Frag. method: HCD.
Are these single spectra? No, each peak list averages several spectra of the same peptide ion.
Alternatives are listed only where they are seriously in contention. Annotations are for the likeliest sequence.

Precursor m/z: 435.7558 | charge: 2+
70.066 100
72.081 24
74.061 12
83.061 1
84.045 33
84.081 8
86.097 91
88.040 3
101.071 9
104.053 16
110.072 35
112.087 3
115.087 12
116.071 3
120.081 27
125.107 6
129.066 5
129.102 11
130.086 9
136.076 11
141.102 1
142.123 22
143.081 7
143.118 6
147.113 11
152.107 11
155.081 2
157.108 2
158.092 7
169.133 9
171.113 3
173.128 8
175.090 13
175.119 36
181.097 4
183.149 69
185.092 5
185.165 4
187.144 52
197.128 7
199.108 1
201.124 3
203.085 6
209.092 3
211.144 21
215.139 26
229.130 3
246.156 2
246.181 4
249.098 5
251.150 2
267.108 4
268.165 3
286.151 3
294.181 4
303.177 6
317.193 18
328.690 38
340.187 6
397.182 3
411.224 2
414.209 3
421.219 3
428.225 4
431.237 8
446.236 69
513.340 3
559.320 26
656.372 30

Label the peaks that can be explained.
Imm-P 70.066, Imm-L/I 86.097, y4 446.236, int. PI-CO 183.149, a2 187.144, y6++ 328.690, y1 175.119, Imm-E-H2O 84.045, y6 656.372, b2 215.139, y5 559.320, int. PI 211.144, y3 317.193, Imm-T 74.061, int. AA-CO 115.087, b2-H2O 197.128, int. AA 143.081, y1-NH3 158.092, int. PIE 340.187, y4-H2O 428.225, b3-H2O 294.181, int. TP-H2O 181.097, int. TP-CO 171.113, Imm-R-NH3 112.087, y2-NH3 229.130, y2 246.156, int. PIEA 411.224, y1-H2O 157.108, int. TP 199.108

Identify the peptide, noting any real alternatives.
LTPIEAAR
Reliability: 0.99
Lower-ranked matches: -